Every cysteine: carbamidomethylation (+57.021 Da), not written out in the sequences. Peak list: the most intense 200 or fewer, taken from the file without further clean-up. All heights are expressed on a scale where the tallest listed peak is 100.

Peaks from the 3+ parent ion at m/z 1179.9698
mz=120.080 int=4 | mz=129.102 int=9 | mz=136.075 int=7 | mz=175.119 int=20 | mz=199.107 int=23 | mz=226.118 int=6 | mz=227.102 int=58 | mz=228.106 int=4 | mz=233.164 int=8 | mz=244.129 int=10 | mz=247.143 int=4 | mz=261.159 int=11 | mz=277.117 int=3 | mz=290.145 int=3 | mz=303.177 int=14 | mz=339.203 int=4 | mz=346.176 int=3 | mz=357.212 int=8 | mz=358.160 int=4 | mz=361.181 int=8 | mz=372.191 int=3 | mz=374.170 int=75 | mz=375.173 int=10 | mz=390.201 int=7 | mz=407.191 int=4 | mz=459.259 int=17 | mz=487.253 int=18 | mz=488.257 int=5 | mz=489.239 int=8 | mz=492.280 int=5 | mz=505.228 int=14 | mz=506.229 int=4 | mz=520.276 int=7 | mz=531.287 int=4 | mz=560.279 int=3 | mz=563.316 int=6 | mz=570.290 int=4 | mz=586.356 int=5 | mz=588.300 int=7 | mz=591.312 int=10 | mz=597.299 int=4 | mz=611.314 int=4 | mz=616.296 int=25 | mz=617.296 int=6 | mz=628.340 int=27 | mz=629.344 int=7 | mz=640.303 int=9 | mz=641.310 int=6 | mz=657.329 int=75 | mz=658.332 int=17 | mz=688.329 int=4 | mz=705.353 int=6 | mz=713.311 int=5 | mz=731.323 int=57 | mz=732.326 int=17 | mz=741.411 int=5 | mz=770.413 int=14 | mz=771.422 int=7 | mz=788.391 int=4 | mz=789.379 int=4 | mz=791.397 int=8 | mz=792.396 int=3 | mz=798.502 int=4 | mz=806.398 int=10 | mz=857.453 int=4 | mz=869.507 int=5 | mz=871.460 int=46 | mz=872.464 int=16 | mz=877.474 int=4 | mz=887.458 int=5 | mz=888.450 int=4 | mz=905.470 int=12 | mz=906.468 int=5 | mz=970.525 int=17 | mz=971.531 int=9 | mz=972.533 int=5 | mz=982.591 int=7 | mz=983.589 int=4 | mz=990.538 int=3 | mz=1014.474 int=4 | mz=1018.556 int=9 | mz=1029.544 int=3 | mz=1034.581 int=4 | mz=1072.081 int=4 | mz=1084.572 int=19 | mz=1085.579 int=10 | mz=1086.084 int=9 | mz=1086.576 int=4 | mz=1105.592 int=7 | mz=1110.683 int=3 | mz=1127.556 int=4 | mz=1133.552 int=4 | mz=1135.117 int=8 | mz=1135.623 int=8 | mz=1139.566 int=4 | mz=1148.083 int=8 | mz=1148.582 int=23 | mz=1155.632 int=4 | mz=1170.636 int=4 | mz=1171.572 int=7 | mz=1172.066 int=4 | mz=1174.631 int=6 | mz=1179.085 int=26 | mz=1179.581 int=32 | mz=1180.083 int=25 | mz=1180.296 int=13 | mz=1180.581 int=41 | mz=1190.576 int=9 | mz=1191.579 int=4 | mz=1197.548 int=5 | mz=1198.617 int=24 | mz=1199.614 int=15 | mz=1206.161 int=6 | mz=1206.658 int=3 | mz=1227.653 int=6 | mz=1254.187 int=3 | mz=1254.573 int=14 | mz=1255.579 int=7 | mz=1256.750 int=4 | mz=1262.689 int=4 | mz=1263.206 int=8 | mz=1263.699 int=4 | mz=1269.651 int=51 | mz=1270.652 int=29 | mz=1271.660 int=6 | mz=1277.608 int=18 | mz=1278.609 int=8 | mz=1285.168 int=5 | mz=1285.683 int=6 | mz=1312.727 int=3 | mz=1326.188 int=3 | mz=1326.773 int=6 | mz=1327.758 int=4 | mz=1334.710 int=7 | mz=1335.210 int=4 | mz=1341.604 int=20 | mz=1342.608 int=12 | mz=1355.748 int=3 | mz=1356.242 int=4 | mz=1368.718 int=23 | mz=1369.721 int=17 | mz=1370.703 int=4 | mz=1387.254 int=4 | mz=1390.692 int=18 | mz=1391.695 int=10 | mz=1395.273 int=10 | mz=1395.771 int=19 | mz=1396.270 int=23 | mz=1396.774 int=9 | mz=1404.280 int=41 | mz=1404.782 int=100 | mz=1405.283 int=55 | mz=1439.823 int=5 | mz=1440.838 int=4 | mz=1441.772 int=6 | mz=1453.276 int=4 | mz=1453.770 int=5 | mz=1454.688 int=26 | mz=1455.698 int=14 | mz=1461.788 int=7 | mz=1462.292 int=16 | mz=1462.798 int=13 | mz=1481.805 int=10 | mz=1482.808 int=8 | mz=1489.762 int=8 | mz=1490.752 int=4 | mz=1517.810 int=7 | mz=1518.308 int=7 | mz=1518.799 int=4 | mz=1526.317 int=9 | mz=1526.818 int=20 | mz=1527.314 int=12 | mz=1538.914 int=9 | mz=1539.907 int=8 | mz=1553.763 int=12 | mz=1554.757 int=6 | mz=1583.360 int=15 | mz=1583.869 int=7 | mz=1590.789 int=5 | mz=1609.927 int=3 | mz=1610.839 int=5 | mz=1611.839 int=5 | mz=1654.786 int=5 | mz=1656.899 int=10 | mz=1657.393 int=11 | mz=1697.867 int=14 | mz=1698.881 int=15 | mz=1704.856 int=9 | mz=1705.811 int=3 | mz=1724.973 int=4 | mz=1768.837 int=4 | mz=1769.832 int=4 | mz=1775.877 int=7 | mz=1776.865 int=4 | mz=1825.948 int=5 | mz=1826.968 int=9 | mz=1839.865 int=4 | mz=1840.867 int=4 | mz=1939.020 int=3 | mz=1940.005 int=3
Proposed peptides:
1) PEFLEDPSVLTKDKLKSELVANNVTLPAGEQR (very high)
Monoisotopic mass: 3536.8726 Da | Precursor mass error: +4.2 ppm | Share of listed intensity explained: 63% | Backbone bonds with an ion: 24 of 31 | From protein: Lamina-associated polypeptide 2, isoform alpha (TMPO, P42166) | Observed mass: 3536.888 Da
Ion assignments:
y1+	175.119
y2+	303.177
y4+	489.239
y5+	560.279
y6+	657.329
y7+	770.413
y8+	871.460
y9+	970.525
y10+	1084.572
y11+	1198.617
y12+	1269.651
y13+	1368.718
y14+	1481.805
y14++	741.411
y15+	1610.839
y16+	1697.867
y21++	1155.632
y22++	1206.161
y25++	1355.748
y26++	1404.280
y27++	1461.788
y28++	1526.317
b2+	227.102
b3+	374.170
b4+	487.253
b5+	616.296
b6+	731.323
b9+	1014.474
b10+	1127.556
b20++	1135.117
b21++	1170.636
b22++	1227.653
y6-NH3+	640.303
y23-NH3++	1254.187
y26-H2O++	1395.273
y26-NH3++	1395.771
y27-NH3++	1453.276
y28-NH3++	1517.810
b6-H2O+	713.311
b13-NH3+	1454.688
a2+	199.107
a3+	346.176
a4+	459.259
a5+	588.300
int(PAG)	226.118
int(FL-CO)	233.164
int(KD)	244.129
int(FL)	261.159
int(EF)	277.117
int(LPAG)	339.203
int(DKL)	357.212
int(LED)	358.160
int(EFL-H2O)	372.191
int(EFL)	390.201
int(FLED)	505.228
Imm-F	120.080
b2+ isotope	228.106
b3+ isotope	375.173
b4+ isotope	488.257
int(FLED) isotope	506.229
b5+ isotope	617.296
y6-NH3+ isotope	641.310
y6+ isotope	658.332
b6+ isotope	732.326
y7+ isotope	771.422
y8+ isotope	872.464
y9+ isotope	971.531
y9+ 2nd isotope	972.533
y10+ isotope	1085.579
y10+ 2nd isotope	1086.576
b20++ isotope	1135.623
y11+ isotope	1199.614
y22++ isotope	1206.658
y12+ isotope	1270.652
y12+ 2nd isotope	1271.660
y25++ isotope	1356.242
y13+ isotope	1369.721
y26-NH3++ isotope	1396.270
y26-NH3++ 2nd isotope	1396.774
y26++ isotope	1404.782
y26++ 2nd isotope	1405.283
y27-NH3++ isotope	1453.770
b13-NH3+ isotope	1455.698
y27++ isotope	1462.292
y27++ 2nd isotope	1462.798
y14+ isotope	1482.808
y28-NH3++ isotope	1518.308
y28-NH3++ 2nd isotope	1518.799
y28++ isotope	1526.818
y28++ 2nd isotope	1527.314
y15+ isotope	1611.839
y16+ isotope	1698.881

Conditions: Species: Homo sapiens. Proteins were cut into peptides with trypsin. Spectra were acquired by HCD fragmentation.